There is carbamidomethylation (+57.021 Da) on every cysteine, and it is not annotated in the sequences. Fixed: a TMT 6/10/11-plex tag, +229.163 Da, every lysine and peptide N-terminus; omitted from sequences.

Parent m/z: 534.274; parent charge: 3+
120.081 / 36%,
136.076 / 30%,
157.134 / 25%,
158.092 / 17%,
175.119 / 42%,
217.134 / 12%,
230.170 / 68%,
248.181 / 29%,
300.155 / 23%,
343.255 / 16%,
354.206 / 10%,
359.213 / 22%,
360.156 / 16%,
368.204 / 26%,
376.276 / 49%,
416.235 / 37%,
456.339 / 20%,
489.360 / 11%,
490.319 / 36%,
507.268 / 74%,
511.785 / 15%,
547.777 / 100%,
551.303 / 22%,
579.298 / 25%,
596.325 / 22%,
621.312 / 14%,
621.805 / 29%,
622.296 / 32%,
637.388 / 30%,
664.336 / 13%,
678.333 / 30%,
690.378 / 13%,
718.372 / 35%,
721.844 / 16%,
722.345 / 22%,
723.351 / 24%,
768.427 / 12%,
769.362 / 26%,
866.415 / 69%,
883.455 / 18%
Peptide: EGYRPFDFNAR
Reliability: 0.99
Modified residues: only the fixed ones
Formula: C70[13C]4H106N19[15N]O20
Calculated mass: 1599.7997 Da
Explained intensity: 64%
Source protein: L-2-hydroxyglutarate dehydrogenase, mitochondrial (L2hgdh, D3ZVS2)
Location: 336-346
Species: Rattus norvegicus
Observed mass: 1599.800 Da
Marked peaks:
| m/z | ion |
|---|---|
| 175.119 | y1 |
| 507.268 | y4 |
| 622.296 | y5 |
| 769.362 | y6 |
| 866.415 | y7 |
| 621.805 | y10^2+ |
| 359.213 | b1 |
| 416.235 | b2 |
| 579.298 | b3 |
| 368.204 | b4^2+ |
| 547.777 | b7^2+ |
| 621.312 | b8^2+ |
| 678.333 | b9^2+ |
| 158.092 | y1-NH3 |
| 718.372 | b4-NH3 |
| 551.303 | a3 |
| 360.156 | int PFD |
| 120.081 | F immonium |
| 136.076 | Y immonium |
| 230.170 | intact tag |

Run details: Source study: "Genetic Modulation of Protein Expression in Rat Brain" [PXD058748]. The sample was sourced from Rattus norvegicus. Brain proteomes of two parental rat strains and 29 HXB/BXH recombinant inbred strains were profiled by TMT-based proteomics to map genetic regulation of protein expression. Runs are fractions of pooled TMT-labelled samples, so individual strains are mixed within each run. Sample conditions: material: whole brain. Digestion protease: trypsin. Data were collected with HCD fragmentation on Orbitrap Fusion.